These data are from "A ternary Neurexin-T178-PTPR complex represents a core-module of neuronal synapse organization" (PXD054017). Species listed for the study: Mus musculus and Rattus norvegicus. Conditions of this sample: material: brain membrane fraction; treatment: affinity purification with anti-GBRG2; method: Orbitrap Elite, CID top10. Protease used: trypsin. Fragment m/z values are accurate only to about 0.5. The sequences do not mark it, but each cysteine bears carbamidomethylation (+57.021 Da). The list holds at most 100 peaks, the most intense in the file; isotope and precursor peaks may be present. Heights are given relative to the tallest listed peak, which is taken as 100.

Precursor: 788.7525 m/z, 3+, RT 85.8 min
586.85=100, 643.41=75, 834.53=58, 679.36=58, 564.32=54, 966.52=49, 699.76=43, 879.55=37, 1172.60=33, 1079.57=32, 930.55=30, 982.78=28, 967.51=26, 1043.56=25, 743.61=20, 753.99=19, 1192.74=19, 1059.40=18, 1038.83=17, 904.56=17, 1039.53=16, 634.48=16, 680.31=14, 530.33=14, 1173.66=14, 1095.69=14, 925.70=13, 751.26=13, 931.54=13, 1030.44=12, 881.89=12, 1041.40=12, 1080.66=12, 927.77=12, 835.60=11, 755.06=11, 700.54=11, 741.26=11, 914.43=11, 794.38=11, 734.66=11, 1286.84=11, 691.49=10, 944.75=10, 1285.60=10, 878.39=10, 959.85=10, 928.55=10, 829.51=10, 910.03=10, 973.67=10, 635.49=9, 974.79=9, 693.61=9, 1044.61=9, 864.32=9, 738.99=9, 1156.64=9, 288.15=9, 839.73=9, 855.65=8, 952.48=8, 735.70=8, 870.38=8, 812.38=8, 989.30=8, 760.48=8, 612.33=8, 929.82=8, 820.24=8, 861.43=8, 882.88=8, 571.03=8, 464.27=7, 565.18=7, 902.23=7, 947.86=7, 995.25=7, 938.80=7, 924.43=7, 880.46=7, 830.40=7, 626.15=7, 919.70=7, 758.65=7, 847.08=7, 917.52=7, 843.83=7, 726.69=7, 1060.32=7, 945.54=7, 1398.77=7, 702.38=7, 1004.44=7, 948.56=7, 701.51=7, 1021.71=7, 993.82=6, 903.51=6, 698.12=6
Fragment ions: 288.15 -> y2+, 564.32 -> y4+, 679.36 -> y5+, 879.55 -> y7+, 966.52 -> y8+, 1079.57 -> y9+, 1192.74 -> y10+, 1059.40 -> b10+, 1172.60 -> b11+, 586.85 -> b11++, 1285.60 -> b12+, 643.41 -> b12++, 1398.77 -> b13+, 699.76 -> b13++, 743.61 -> b14++, 794.38 -> b15++, 982.78 -> b18++, 1095.69 -> b20++, 861.43 -> y7-H2O+, 948.56 -> y8-H2O+, 626.15 -> b6-H2O+, 1041.40 -> b10-H2O+, 634.48 -> b12-H2O++, 834.53 -> b16-H2O++, 973.67 -> b18-H2O++, 530.33 -> b10++ or b5+, 565.18 -> y4+ isotope, 680.31 -> y5+ isotope, 880.46 -> y7+ isotope, 967.51 -> y8+ isotope, 1060.32 -> b10+ isotope, 1080.66 -> y9+ isotope, 1173.66 -> b11+ isotope
Top candidate: [+27.9949]-TQTGNNTTVNIIISTVDYLLR
Posterior probability: 0.25
Close rivals: TQTGNNTT[+27.9949]VNIIISTVDYLLR (prob. 0.25); TQTGNNT[+27.9949]TVNIIISTVDYLLR (prob. 0.15); T[+27.9949]QTGNNTTVNIIISTVDYLLR (prob. 0.05); anything else (prob. 0.30)
Too few site-determining ions to place the modification firmly.
Precursor neutral mass: 2363.236 Da